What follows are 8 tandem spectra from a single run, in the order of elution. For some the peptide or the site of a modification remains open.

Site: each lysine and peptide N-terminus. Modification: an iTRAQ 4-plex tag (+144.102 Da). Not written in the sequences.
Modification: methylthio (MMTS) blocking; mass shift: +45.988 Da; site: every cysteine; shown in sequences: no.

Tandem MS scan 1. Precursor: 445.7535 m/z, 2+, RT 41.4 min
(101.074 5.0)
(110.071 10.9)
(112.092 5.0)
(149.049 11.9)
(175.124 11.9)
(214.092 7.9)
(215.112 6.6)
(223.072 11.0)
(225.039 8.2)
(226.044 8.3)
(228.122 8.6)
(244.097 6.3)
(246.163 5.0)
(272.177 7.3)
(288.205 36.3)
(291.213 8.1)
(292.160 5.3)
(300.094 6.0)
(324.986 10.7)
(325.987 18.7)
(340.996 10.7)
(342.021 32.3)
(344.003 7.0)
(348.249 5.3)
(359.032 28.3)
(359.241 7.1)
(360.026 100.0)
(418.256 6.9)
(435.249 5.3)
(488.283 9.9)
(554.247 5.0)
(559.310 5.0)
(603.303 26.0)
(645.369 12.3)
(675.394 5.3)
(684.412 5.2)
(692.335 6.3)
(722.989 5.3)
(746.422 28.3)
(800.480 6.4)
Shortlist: not identified

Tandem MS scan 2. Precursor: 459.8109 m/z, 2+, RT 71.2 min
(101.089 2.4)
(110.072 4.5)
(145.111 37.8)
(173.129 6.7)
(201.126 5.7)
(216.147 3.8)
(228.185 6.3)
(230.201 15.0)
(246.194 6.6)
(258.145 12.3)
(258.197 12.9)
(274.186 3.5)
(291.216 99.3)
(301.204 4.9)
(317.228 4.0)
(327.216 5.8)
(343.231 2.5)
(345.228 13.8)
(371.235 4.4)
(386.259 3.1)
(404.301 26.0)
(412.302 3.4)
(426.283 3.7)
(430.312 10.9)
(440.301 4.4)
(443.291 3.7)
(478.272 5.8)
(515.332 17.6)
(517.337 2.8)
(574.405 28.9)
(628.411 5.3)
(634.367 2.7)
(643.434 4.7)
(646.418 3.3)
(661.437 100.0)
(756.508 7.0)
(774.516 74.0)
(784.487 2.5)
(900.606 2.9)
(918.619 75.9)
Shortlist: not identified

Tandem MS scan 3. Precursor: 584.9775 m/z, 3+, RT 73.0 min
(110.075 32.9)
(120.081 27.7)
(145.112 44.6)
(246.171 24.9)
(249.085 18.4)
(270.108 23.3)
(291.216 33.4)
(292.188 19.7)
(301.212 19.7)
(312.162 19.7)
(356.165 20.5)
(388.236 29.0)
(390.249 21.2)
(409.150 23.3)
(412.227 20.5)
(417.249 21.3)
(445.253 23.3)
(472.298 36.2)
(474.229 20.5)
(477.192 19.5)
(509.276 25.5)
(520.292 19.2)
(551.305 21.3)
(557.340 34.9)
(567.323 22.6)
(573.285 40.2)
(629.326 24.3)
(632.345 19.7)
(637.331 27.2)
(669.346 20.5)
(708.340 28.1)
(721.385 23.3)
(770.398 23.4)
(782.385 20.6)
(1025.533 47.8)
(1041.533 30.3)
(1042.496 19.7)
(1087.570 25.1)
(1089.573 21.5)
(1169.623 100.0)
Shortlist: unknown

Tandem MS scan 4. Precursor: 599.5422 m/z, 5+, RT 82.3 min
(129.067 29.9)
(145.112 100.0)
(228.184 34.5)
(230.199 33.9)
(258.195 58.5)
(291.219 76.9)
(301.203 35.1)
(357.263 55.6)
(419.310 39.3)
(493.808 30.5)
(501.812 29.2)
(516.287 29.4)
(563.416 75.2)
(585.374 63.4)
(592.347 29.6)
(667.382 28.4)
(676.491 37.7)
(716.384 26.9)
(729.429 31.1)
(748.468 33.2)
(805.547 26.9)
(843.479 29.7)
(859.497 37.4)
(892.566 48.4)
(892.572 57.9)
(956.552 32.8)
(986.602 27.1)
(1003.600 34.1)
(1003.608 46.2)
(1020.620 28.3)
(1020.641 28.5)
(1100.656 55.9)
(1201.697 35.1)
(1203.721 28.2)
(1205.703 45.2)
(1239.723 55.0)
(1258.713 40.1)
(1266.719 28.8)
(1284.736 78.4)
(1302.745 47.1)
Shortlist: no peptide assigned

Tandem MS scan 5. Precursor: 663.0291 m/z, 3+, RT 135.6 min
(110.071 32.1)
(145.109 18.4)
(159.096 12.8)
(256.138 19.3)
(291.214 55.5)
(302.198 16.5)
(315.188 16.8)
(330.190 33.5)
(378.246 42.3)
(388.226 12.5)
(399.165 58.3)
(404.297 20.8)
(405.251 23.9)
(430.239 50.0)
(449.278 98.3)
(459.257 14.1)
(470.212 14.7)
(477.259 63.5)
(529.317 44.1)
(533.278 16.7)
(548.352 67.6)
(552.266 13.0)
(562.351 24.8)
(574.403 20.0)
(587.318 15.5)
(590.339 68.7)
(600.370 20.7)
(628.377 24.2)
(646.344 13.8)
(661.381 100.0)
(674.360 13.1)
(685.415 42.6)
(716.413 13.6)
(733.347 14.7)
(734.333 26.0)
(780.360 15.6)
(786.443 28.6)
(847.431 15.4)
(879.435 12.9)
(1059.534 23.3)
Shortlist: unassigned
Some peaks fit a peptide that may have been co-isolated: GQFLAPWDMLHVASK (3+), giving 291.214 -> y1; 330.190 -> b2; 378.246 -> y2; 477.259 -> b3; 548.352 -> y4; 590.339 -> b4; 661.381 -> b5; 685.415 -> y5; 1059.534 -> b8

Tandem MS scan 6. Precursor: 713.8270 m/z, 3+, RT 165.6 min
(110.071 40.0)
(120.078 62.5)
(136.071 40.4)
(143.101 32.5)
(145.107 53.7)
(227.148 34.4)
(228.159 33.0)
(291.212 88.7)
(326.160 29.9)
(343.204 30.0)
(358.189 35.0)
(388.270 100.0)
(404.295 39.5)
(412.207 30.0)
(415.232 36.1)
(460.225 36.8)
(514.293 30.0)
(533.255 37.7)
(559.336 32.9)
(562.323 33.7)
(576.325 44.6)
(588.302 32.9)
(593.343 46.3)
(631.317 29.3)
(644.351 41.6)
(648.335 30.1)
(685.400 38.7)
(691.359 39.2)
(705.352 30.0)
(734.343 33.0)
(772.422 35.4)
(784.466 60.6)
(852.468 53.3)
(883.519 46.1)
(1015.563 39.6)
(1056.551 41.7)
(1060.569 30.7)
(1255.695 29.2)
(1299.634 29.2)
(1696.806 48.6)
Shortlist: unassigned

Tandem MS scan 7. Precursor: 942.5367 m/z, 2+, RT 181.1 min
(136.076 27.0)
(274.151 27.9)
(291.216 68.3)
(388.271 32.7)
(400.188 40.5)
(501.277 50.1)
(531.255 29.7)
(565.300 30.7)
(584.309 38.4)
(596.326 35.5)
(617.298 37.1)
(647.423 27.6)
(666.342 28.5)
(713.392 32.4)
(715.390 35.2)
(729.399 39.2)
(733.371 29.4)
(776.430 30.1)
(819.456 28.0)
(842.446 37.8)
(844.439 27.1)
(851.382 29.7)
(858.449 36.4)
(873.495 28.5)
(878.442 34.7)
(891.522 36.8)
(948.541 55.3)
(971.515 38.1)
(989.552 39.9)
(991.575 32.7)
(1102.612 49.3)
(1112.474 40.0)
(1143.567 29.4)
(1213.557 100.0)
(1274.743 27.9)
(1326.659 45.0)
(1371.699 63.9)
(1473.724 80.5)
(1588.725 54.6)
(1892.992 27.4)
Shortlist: no peptide assigned

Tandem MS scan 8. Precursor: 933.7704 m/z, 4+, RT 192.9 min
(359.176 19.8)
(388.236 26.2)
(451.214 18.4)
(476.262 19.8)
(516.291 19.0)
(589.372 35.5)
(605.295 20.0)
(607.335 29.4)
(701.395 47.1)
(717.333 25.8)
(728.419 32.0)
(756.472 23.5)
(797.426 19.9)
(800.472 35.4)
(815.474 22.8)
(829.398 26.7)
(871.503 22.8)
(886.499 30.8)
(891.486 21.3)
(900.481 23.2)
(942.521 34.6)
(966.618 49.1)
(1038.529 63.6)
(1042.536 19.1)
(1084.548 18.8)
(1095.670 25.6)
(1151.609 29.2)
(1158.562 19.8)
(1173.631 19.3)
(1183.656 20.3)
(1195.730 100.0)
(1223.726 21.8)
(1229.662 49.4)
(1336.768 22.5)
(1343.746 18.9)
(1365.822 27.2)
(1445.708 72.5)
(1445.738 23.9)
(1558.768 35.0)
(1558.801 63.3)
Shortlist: unidentified

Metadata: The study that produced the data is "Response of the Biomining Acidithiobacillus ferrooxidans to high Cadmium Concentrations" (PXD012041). The sample is from Acidithiobacillus ferrooxidans ATCC 53993. The study asks how the biomining acidophile Acidithiobacillus ferrooxidans ATCC 53993 copes with high cadmium concentrations. Cells grown without cadmium, cells adapted to 100 mM CdSO4 and cells given a 60 min shock in 75 mM CdSO4 were compared by iTRAQ 4-plex quantitative proteomics. The three labelled samples were pooled into one mix, which was injected three times as technical replicates. The sample: strain: ATCC 53993; material: cells; itraq mix: control (114), adapted to 100 mM CdSO4 (115), 60 min shock in 75 mM CdSO4 (116). Enzymatic digestion was performed using trypsin. MS used: TripleTOF 5600.